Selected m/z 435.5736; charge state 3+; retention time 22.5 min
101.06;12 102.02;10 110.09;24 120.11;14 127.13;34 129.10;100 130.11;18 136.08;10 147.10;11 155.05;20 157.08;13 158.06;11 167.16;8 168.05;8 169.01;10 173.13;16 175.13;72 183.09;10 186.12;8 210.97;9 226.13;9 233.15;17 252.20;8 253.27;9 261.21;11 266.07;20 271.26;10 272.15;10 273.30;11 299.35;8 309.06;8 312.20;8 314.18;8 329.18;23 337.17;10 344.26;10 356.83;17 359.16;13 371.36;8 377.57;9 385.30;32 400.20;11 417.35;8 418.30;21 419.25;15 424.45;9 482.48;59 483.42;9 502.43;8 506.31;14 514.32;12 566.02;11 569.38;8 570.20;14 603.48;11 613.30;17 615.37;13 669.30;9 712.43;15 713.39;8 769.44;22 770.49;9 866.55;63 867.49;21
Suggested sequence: GVQGPPGPTGKPGR
Conf.: 0.99
Could also be: none
Mods: none | Molecular formula: C56H93N19O17 | Calculated monoisotopic mass: 1303.6997 Da | Matched intensity: 48% | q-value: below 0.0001 | Protein: Collagen alpha-1(V) chain (Col5a1, O88207) | Taxon: Mus musculus
Explained peaks: 129.10 [a2+], 175.13 [y1+], 866.55 [y9+], 482.48 [y10++], 385.30 [y8++], 329.18 [y3+], 769.44 [y8+], 867.49 [y9+ iso1], 356.83 [y7++], 712.43 [y7+], 615.37 [y6+], 157.08 [b2+], 514.32 [y5+], 566.02 [b13++ or y12-H2O++], 770.49 [y8+ iso1], 713.39 [y7+ iso1], 312.20 [y3-NH3+], 314.18 [a4+]

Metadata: Source species: Mus musculus. Protein cleavage by trypsin. Expect fragment mass errors of up to 0.5 m/z.